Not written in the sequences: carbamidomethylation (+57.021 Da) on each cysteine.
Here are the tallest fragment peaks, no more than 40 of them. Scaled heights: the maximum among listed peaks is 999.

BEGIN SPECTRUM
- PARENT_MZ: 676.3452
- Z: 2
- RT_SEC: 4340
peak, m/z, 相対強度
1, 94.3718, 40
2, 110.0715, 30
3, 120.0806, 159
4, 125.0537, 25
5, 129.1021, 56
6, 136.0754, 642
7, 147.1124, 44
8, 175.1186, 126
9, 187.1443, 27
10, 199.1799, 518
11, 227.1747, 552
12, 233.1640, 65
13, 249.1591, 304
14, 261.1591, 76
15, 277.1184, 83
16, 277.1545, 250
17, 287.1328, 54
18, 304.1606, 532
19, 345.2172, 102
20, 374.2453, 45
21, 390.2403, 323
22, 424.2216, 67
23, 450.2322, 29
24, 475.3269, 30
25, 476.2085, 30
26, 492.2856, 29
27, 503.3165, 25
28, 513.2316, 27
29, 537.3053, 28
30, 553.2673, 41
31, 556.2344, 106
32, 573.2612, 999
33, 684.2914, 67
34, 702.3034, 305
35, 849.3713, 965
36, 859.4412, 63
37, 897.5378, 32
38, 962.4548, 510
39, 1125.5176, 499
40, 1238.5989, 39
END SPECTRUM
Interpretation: LLYLFEPGDER
Reliability: near certain, 99%
Lower-ranked matches: none
Modified residues: none | Theoretical neutral mass: 1350.6820 Da | Precursor error: -4.5 ppm | Bond coverage: 9 of 10 | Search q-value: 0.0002 | Organism: Segatella baroniae | Order taken from the database: G8-D9
Annotated peaks: y5 (573.2612) | y7 (849.3713) | Imm-Y (136.0754) | b2 (227.1747) | y2 (304.1606) | a2 (199.1799) | y8 (962.4548) | y9 (1125.5176) | b3 (390.2403) | y6 (702.3034) | int(LY-CO) (249.1591) | int(LY) (277.1545) | Imm-F (120.0806) | y1 (175.1186) | y5-NH3 (556.2344) | int(FE) (277.1184) | int(LF) (261.1591) | y6-H2O (684.2914) | int(YLF) (424.2216) | int(LF-CO) (233.1640) | y5 2+ (287.1328) | int(YLFE) (553.2673) | y10 (1238.5989) | a4 (475.3269) | y4 (476.2085) | int(LYLF) (537.3053) | b4 (503.3165)

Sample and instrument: Origin (species): Segatella baroniae B14. Prevotella bryantii B14 was grown anaerobically with or without monensin (ethanol vehicle control) and sampled over 72 h for label-free proteomics. The design compares monensin-treated and control cultures across time points, with triplicate cultures. Conditions of this sample: strain: B14; material: cells; medium: M2-B. The peptides result from digestion with trypsin. Data were collected with HCD fragmentation on Q Exactive HF.